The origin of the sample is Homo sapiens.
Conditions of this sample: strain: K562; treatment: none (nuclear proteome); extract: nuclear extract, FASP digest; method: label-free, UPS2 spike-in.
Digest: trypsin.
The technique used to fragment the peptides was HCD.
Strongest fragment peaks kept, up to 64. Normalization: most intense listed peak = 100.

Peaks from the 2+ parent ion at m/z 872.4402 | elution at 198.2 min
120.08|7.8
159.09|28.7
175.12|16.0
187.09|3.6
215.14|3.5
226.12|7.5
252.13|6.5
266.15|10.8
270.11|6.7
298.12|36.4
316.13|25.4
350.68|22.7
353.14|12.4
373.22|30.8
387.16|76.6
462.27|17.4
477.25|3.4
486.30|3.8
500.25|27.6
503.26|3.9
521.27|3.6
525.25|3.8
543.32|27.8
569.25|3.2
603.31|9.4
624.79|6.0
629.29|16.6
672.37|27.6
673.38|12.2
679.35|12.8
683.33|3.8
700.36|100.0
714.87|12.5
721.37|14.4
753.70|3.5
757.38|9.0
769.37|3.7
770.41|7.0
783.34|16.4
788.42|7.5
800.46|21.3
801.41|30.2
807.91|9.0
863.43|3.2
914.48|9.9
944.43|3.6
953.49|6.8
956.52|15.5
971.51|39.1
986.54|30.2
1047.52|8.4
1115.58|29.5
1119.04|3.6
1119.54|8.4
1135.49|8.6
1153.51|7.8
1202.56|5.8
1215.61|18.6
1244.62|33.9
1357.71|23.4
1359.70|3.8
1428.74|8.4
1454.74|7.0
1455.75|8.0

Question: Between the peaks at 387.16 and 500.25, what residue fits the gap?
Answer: The residue matching the gap of 113.09 is leucine or isoleucine (L/I), residue mass 113.08.

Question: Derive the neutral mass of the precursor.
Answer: 1742.866 Da, calculated as (m/z − 1.00728) × 2.

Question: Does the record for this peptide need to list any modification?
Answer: Yes - acetylation on the N-terminus.

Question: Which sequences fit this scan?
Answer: (ac)-SWALEEWKEGLPTR
Match probability: 99%

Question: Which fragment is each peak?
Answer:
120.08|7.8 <?>
159.09|28.7 <W immonium>
175.12|16.0 <y1+>
187.09|3.6 <?>
215.14|3.5 <?>
226.12|7.5 <?>
252.13|6.5 <?>
266.15|10.8 <?>
270.11|6.7 <?>
298.12|36.4 <b2-H2O+>
316.13|25.4 <b2+>
350.68|22.7 <?>
353.14|12.4 <?>
373.22|30.8 <y3+>
387.16|76.6 <b3+>
462.27|17.4 <?>
477.25|3.4 <?>
486.30|3.8 <y4+>
500.25|27.6 <b4+>
503.26|3.9 <?>
521.27|3.6 <?>
525.25|3.8 <?>
543.32|27.8 <y5+>
569.25|3.2 <?>
603.31|9.4 <?>
624.79|6.0 <?>
629.29|16.6 <b5+>
672.37|27.6 <y6+>
673.38|12.2 <?>
679.35|12.8 <y11++>
683.33|3.8 <?>
700.36|100.0 <?>
714.87|12.5 <y12++>
721.37|14.4 <?>
753.70|3.5 <?>
757.38|9.0 <?>
769.37|3.7 <?>
770.41|7.0 <?>
783.34|16.4 <?>
788.42|7.5 <?>
800.46|21.3 <y7+>
801.41|30.2 <?>
807.91|9.0 <y13++>
863.43|3.2 <parent-H2O++>
914.48|9.9 <?>
944.43|3.6 <?>
953.49|6.8 <?>
956.52|15.5 <?>
971.51|39.1 <?>
986.54|30.2 <y8+>
1047.52|8.4 <?>
1115.58|29.5 <y9+>
1119.04|3.6 <?>
1119.54|8.4 <?>
1135.49|8.6 <?>
1153.51|7.8 <?>
1202.56|5.8 <?>
1215.61|18.6 <?>
1244.62|33.9 <y10+>
1357.71|23.4 <y11+>
1359.70|3.8 <?>
1428.74|8.4 <y12+>
1454.74|7.0 <?>
1455.75|8.0 <?>

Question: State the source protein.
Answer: Centromere protein F (CENPF, P49454), residues 2 to 15.

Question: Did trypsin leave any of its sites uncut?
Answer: Yes, 1; the enzyme did not cut after K8.

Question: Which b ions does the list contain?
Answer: b2, b3, b4 and b5.

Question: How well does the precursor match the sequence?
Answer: The mass error is +1.8 ppm, as the calculated m/z is 872.4387.